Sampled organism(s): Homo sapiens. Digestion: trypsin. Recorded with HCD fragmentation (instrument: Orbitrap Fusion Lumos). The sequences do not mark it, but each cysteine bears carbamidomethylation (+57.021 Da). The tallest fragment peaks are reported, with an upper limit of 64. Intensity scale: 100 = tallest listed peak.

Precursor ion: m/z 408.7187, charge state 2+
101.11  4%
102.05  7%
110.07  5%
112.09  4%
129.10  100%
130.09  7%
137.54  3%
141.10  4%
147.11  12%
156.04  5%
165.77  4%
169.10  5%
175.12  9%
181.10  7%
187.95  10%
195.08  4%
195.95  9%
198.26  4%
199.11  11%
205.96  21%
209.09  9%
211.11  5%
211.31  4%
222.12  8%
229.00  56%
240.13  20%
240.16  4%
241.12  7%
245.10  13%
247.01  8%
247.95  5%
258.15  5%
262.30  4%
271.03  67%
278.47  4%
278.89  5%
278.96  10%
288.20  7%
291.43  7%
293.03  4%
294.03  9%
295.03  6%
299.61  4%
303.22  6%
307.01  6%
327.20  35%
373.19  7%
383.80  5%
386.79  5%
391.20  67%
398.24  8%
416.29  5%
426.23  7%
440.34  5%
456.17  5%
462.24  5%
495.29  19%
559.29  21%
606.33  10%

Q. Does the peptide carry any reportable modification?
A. Yes. What should be reported: oxidation on M6.

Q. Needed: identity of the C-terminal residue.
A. Lysine, i.e. K.

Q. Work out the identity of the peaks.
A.
y1: 147.11
y3: 391.20
y4: 462.24
y5: 559.29
b2: 258.15
b4: 426.23
y1-H2O: 129.10
y1-NH3: 130.09
y3-H2O: 373.19
y5-CH4SO: 495.29
b2-H2O: 240.13
b2-NH3: 241.12
b6-CH4SO: 606.33
a1: 101.11
a3: 327.20
a4: 398.24
immonium E: 102.05

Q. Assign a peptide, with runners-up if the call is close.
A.
  KEPAPM(ox)K (prob. 99%)